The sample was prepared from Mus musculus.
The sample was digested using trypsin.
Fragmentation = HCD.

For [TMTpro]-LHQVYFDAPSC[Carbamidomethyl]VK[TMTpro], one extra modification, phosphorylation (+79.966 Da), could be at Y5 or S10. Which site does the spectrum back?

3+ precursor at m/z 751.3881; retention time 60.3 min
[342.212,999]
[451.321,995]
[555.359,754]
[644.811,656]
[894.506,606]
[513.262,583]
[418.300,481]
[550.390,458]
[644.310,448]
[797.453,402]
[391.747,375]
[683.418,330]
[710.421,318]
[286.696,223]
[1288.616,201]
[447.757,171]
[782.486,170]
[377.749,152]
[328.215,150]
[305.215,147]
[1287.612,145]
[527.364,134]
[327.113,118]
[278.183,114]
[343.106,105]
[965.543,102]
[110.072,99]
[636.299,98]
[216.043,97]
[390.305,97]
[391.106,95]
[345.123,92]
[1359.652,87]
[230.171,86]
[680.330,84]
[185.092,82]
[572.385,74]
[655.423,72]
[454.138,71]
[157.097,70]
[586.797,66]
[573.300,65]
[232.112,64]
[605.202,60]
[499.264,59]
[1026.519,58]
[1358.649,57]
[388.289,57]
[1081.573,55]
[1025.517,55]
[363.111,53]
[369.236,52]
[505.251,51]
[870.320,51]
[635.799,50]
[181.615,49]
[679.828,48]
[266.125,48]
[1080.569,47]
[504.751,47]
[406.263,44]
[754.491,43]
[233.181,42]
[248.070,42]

The modification sits at Y5, so the peptide is [TMTpro]-LHQVY[Phospho]FDAPSC[Carbamidomethyl]VK[TMTpro]. Take b5++ at 513.262, b7++ at 644.310 and y5 at 894.506: this evidence fits Y5 and not S10.

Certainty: 0.99
Ions assigned: 451.32 is y1, 550.39 is y2, 710.42 is y3, 797.45 is y4, 894.51 is y5, 447.76 is y5++, 965.54 is y6, 1080.57 is y7, 418.30 is b1, 555.36 is b2, 278.18 is b2++, 683.42 is b3, 342.21 is b3++, 782.49 is b4, 391.75 is b4++, 1025.52 is b5, 513.26 is b5++, 586.80 is b6++, 1287.61 is b7, 644.31 is b7++, 1358.65 is b8, 679.83 is b8++, 504.75 is b5-NH3++, 635.80 is b7-NH3++, 390.31 is a1, 527.36 is a2, 655.42 is a3, 754.49 is a4, 157.10 is int PS-CO, 185.09 is int PS, 248.07 is int SC[Carbamidomethyl], 266.13 is int HQ, 327.11 is int PSC[Carbamidomethyl]-H2O, 343.11 is int VY[Phospho], 345.12 is int PSC[Carbamidomethyl], 363.11 is int Y[Phospho]F-CO, 391.11 is int Y[Phospho]F, 605.20 is int VY[Phospho]FD, 110.07 is imm H, 216.04 is imm Y(ph), 305.22 is tag ion, 505.25 is b5-NH3++ isotope, 644.81 is b7++ isotope, 1026.52 is b5 isotope, 1081.57 is y7 isotope, 1288.62 is b7 isotope, 1359.65 is b8 isotope